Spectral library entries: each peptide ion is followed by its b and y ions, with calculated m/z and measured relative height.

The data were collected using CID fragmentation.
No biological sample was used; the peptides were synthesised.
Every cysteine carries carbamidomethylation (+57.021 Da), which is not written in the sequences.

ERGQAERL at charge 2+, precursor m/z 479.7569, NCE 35
271.638: 58 "b5²⁺",
286.151: 77 "b2",
288.203: 135 "y2",
414.210: 480 "b7²⁺",
415.236: 922 "y7²⁺",
417.246: 38 "y3",
471.231: 999 "b4",
488.283: 58 "y4",
542.268: 58 "b5",
671.311: 173 "b6",
673.363: 192 "y6"

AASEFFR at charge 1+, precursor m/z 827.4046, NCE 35
322.187: 80 "y2",
359.156: 70 "b4",
469.256: 999 "y3",
506.225: 130 "b5",
598.298: 90 "y4",
653.293: 90 "b6",
685.330: 150 "y5",
756.367: 80 "y6"

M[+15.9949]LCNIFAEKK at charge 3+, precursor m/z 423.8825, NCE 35
238.147: 83 "y4²⁺",
275.208: 333 "y2",
311.682: 416 "y5²⁺",
404.250: 250 "y3",
475.287: 833 "y4",
505.260: 999 "y8²⁺",
535.200: 250 "b4",
561.802: 500 "y9²⁺",
622.356: 666 "y5",
648.284: 500 "b5"